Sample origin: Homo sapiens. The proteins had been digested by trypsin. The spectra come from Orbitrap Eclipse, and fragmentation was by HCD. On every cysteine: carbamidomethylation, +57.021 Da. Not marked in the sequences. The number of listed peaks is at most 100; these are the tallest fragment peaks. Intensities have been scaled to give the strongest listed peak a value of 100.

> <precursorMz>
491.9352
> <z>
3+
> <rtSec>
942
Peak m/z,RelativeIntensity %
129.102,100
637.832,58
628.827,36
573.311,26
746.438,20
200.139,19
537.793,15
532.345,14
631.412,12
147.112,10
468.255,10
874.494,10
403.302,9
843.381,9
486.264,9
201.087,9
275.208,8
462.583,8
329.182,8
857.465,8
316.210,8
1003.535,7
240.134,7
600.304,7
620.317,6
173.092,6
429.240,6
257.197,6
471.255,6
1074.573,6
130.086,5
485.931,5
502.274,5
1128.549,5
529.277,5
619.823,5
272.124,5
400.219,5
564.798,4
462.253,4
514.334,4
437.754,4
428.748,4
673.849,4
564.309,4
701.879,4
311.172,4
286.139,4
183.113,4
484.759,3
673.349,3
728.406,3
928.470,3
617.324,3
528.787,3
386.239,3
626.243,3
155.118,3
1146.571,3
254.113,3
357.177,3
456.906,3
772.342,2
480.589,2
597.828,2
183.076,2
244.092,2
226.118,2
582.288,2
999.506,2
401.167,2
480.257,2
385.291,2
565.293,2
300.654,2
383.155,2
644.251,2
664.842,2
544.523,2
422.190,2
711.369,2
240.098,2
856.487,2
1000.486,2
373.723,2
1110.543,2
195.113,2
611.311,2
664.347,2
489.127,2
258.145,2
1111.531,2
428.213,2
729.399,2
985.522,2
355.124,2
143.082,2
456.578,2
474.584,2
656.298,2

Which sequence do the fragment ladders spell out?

From precursor m/z 491.9352 and charge 3+, the neutral mass comes to 1472.784 Da.

The y series is read from the C-terminus and starts from water plus a proton (19.018):
y1 147.112: +128.094 = K
y2 275.208: +128.096 = K
y3 403.302: +128.094 = K
y4 532.345: +129.043 = E
y5 631.412: +99.067 = V
y6 746.438: +115.026 = D
y7 874.494: +128.056 = Q
y8 1003.535: +129.041 = E
y9 1074.573: +71.038 = A
From: last y ion; to: whole peptide (MH+); difference: 399.22 = a gap (residues unknown)

Reading from the N-terminal end, the b series starts at a proton (1.007):
b2 200.139: +199.132 = maybe A + K; order not shown
b3 329.182: +129.043 = E
b4 400.219: +71.037 = A
b5 471.255: +71.036 = A
b 843.381: +372.126 = a gap (residues unknown)

Combined: {199.132}EAAEQDVEKKK. These steps give only the mass of each gap.

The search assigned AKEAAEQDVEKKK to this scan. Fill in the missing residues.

- AK: calculated 199.132, observed 199.132
The whole peptide comes to 1472.783 Da, against 1472.784 measured.

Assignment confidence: firm
Annotated peaks:
129.102  y1-H2O
637.832  y11^2
628.827  y11-H2O^2
573.311  y10^2
746.438  y6
200.139  b2
537.793  y9^2
532.345  y4
631.412  y5
147.112  y1
468.255  y12^3
874.494  y7
403.302  y3
843.381  b8
486.264  parent-NH3^3
201.087  internal-EA
275.208  y2
329.182  b3
857.465  y7-NH3
316.210  y5^2
1003.535  y8
240.134  internal-KE-H2O
173.092  internal-EA-CO
429.240  y7-NH3^2
257.197  y2-H2O
471.255  b5
1074.573  y9
130.086  y1-NH3
485.931  parent-H2O^3
502.274  y8^2
529.277  y9-NH3^2
272.124  internal-EAA
400.219  b4
564.798  y10-NH3^2
514.334  y4-H2O
437.754  y7^2
428.748  y7-H2O^2
564.309  y10-H2O^2
701.879  y12^2
311.172  b3-H2O
183.113  b2-NH3
528.787  y9-H2O^2
386.239  internal-EKK
254.113  internal-EAA-H2O
183.076  internal-EA-H2O
244.092  internal-QD
582.288  b6-H2O
401.167  internal-EAAE
385.291  y3-H2O
300.654  b6^2
856.487  y7-H2O
373.723  y6^2
664.347  b12^2
258.145  internal-KE
985.522  y8-H2O
143.082  internal-AA